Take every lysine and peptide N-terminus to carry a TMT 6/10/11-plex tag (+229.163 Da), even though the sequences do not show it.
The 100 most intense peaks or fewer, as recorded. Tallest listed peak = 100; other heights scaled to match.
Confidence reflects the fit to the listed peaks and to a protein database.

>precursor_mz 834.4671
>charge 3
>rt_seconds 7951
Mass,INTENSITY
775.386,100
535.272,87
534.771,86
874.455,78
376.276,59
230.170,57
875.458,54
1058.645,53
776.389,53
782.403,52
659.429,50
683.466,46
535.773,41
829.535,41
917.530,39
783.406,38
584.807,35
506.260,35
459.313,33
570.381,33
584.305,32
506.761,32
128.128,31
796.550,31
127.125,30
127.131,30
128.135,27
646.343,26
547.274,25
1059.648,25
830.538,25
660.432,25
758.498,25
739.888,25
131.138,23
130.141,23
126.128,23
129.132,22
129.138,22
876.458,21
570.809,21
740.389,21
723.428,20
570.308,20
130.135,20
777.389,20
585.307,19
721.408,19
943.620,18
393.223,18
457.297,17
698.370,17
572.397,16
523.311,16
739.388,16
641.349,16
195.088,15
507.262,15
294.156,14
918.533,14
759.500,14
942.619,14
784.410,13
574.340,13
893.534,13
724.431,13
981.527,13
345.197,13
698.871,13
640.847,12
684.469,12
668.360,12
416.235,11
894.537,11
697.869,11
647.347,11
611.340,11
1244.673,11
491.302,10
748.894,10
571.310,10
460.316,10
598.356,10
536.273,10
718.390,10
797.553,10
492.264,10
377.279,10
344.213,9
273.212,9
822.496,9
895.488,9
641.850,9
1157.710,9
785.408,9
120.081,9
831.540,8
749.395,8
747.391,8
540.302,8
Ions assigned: 376.276 y1 +K, 523.311 y2 +M[+15.9949], 723.428 y4 +SL, 822.496 y5 +V, 893.534 y6 +A, 345.197 b1 +D, 416.235 b2 +A, 547.274 b3 +M, 646.343 b4 +V, 775.386 b5 +E, 874.455 b6 +V, 506.260 b7 2+ +H, 534.771 b8 2+ +G, 584.305 b9 2+ +V, 640.847 b10 2+ +L, 697.869 b11 2+ +N, 459.313 y2-CH4SO, 572.397 y3-CH4SO, 659.429 y4-CH4SO, 758.498 y5-CH4SO, 829.535 y6-CH4SO, 942.619 y7-CH4SO, 1157.710 y9-CH4SO, 739.388 b12-H2O 2+, 981.527 b17-NH3 2+, 747.391 a5, 294.156 VHG internal, 393.223 VHGV internal, 230.170 whole tag, 126.128 reporter ion, 127.125 reporter ion, 127.131 reporter ion, 128.128 reporter ion, 128.135 reporter ion, 129.132 reporter ion, 129.138 reporter ion, 130.135 reporter ion, 130.141 reporter ion, 131.138 reporter ion, 377.279 y1 13C, 460.316 y2-CH4SO 13C, 506.761 b7 2+ 13C, 507.262 b7 2+ 13C2, 535.272 b8 2+ 13C, 535.773 b8 2+ 13C2, 536.273 b8 2+ 13C3, 584.807 b9 2+ 13C, 585.307 b9 2+ 13C2, 641.349 b10 2+ 13C, 641.850 b10 2+ 13C2, 647.347 b4 13C, 660.432 y4-CH4SO 13C, 698.370 b11 2+ 13C, 698.871 b11 2+ 13C2, 724.431 y4 13C, 739.888 b12-H2O 2+ 13C, 740.389 b12-H2O 2+ 13C2, 759.500 y5-CH4SO 13C, 776.389 b5 13C, 777.389 b5 13C2, 830.538 y6-CH4SO 13C, 831.540 y6-CH4SO 13C2, 875.458 b6 13C, 876.458 b6 13C2, 894.537 y6 13C
Peptide call: DAMVEVHGVLNTIAVSLM[+15.9949]K (99%)
Precursor error: -0.2 ppm | Intensity explained: 73% | Backbone bonds with an ion: 16 of 18 | Neutral mass: 2500.379 Da | Order not fixed by the main ion series: T12-I13, S16-L17
Probably mixed in: NLLLLFDHPTEPVFM[+15.9949]DK, charge 3, m/z 835.13; its peaks: 457.297 b2, 491.302 y2, 570.381 b3, 683.466 b4, 785.408 y4, 796.550 b5, 943.620 b6, 1058.645 b7

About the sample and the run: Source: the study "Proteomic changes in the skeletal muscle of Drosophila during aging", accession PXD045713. Sampled organism(s): Drosophila melanogaster. Conditions of this sample: run type: fraction series; strain: w1118; material: thorax (skeletal muscle), male; mixed conditions: age 1 week and 8 weeks; fraction: 13. Enzyme used for proteolysis: trypsin. Data were collected with HCD fragmentation on Orbitrap Fusion.